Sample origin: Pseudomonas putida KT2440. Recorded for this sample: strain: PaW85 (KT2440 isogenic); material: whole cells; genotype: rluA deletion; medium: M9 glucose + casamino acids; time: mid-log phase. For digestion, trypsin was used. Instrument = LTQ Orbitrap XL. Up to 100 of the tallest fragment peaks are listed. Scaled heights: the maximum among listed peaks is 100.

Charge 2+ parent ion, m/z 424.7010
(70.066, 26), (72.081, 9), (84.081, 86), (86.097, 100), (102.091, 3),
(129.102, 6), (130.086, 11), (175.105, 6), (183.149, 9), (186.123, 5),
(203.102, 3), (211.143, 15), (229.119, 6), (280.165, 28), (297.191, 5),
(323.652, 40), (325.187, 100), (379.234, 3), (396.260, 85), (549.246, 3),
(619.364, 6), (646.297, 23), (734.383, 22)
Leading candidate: TTPMNER
Probability correct: 0.85
Elemental formula: C33H57N11O13S; Intensity explained: 17%; Protein's organism: Pseudomonas putida; Stretches of unproven order: M4-R7
Ion assignments: 323.652 y5^2 | 70.066 P immonium | 646.297 y5 | 175.105 a2 | 203.102 b2 | 549.246 y4